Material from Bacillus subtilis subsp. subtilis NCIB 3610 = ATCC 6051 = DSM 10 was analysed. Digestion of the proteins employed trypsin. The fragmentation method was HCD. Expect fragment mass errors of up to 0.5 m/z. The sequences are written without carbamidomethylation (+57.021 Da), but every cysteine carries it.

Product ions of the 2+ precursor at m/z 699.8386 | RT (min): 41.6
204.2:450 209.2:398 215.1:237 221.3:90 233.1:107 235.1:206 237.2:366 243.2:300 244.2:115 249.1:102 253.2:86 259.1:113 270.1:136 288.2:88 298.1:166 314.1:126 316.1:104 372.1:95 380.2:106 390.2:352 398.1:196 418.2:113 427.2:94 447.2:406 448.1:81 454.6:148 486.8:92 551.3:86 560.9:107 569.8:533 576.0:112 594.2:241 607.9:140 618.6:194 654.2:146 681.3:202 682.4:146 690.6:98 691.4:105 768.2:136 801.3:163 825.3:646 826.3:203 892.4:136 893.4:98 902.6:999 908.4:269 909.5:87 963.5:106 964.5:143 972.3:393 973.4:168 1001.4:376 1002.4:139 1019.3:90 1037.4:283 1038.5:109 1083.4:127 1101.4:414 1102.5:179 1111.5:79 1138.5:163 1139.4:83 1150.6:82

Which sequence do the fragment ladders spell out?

The neutral mass calculated from the precursor m/z 699.8386 and charge 2+ is 1397.663 Da.

Take water plus a proton (19.018) as the start and read the y series from the C-terminus:
y2 204.2: +185.2 = tentatively A + N, or G + K/Q, order unknown
y3 390.2: +186.0 = W
y4 447.2: +57.0 = G
y5 594.2: +147.0 = F
y6 681.3: +87.1 = S
y7 768.2: +86.9 = S
y8 825.3: +57.1 = G
y9 972.3: +147.0 = a mass that would fit F, or M(+15.99)
y10 1101.4: +129.1 = E
MH+ - last y ion: 297.3 = tentatively C(+57.02) + H, order unknown

We read the b series from the N-terminus, starting from a proton (1.007):
b? 298.1: +297.1 = tentatively C(+57.02) + H, order unknown
b? 427.2: +129.1 = E

Together the steps give <297.1>E<147.0>GSSFGW<185.2>, with each open stretch written as its mass.

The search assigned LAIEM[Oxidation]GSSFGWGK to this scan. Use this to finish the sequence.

LAI accounts for the 297.1 gap (calc. 297.205).
M[Oxidation] accounts for the 147.0 gap (calc. 147.035).
GK accounts for the 185.2 gap (calc. 185.116).
Whole peptide: calculated 1397.665 Da, measured 1397.663.

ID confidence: almost certain, 99%
Fragment ions:
204.2: y2
390.2: y3
447.2: y4
594.2: y5
681.3: y6
768.2: y7
825.3: y8
972.3: y9
486.8: y9 2+
1101.4: y10
551.3: y10 2+
607.9: y11 2+
298.1: b3
427.2: b4
372.1: y3-H2O
1083.4: y10-H2O
270.1: a3
448.1: y4 isotope
826.3: y8 isotope
973.4: y9 isotope
1102.5: y10 isotope